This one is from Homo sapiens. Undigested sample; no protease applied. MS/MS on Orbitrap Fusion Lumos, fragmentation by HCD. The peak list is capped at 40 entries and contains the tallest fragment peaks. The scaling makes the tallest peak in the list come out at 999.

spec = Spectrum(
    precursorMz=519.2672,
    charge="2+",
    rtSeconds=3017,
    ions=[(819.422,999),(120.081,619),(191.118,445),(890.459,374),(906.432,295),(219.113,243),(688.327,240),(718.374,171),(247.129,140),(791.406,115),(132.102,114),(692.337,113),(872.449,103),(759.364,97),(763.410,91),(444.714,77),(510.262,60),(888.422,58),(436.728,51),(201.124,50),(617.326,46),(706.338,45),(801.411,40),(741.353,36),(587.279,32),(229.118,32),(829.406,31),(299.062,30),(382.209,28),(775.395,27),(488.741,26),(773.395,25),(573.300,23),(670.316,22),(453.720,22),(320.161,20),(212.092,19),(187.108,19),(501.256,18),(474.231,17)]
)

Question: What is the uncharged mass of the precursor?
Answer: The neutral mass is 1036.520 Da, from (m/z − 1.00728) × 2.

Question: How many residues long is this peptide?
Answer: 9 residues long.

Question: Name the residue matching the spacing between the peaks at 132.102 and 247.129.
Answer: The spacing comes out at 115.027. That corresponds to aspartate (D), residue mass 115.027.

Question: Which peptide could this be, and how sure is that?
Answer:
  FATTRDVDL	very strong, 99%

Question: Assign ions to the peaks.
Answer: {"immonium F": 120.081, "y1": 132.102, "a2": 191.118, "b2": 219.113, "y2-H2O": 229.118, "y2": 247.129, "b3": 320.161, "y8-H2O 2+": 436.728, "b8-H2O 2+": 444.714, "b8 2+": 453.720, "TTRD internal": 474.231, "parent-H2O 2+": 510.262, "y5": 617.326, "b6": 692.337, "y6": 718.374, "a7": 763.410, "b7-H2O": 773.395, "b7": 791.406, "y7-H2O": 801.411, "y7": 819.422, "y8-H2O": 872.449, "b8-H2O": 888.422, "y8": 890.459, "b8": 906.432}

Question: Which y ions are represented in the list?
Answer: y1, y2, y5, y6, y7 and y8.

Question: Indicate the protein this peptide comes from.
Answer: Reelin (RELN, P78509), residues 403 to 411.

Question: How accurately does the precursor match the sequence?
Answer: Calculated m/z 519.2667 implies an error of +0.9 ppm.